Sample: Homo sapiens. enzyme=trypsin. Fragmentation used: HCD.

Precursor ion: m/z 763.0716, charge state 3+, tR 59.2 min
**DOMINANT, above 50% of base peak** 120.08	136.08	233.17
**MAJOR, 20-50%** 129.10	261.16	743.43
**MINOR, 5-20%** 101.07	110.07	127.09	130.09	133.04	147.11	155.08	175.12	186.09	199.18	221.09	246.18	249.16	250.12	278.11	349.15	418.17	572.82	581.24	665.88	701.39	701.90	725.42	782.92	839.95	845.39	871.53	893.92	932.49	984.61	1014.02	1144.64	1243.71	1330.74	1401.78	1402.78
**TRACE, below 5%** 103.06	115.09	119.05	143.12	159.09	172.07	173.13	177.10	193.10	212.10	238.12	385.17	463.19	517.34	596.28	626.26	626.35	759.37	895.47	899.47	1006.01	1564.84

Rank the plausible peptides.
FLYGQNYASVC(cam)LKPEASLVK (confidence 99%)

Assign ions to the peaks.
120.08 = Imm-F | 136.08 = Imm-Y | 233.17 = a2 | 743.43 = y7 | 261.16 = b2 | 129.10 = y1-H2O | 932.49 = y17^2+ | 1144.64 = y10 | 1330.74 = y12 | 147.11 = y1 | 839.95 = y15^2+ | 1014.02 = y18^2+ | 871.53 = y8 | 101.07 = Imm-Q | 701.90 = y13^2+ 13C | 278.11 = internal NY | 1402.78 = y13 13C | 1401.78 = y13 | 782.92 = y14^2+ | 246.18 = y2 | 349.15 = internal YGQ | 701.39 = y13^2+ | 130.09 = y1-NH3 | 1243.71 = y11 | 665.88 = y12^2+ | 186.09 = internal GQ | 418.17 = internal ASVC(cam) | 133.04 = Imm-C(cam) | 984.61 = y9 | 250.12 = internal NY-CO | 572.82 = y10^2+ | 221.09 = internal YG | 725.42 = y7-H2O | 895.47 = y16-NH3^2+ | 1564.84 = y14 | 193.10 = internal YG-CO | 385.17 = internal PEAS | 517.34 = y5 | 463.19 = internal YGQN

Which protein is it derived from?
Putative RNA polymerase II subunit B1 CTD phosphatase RPAP2 (RPAP2, Q8IXW5), residues 385 to 404.

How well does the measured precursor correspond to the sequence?
The calculated m/z is 763.0646, so the error is +9.2 ppm.

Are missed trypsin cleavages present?
Zero.

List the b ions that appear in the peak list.
b2.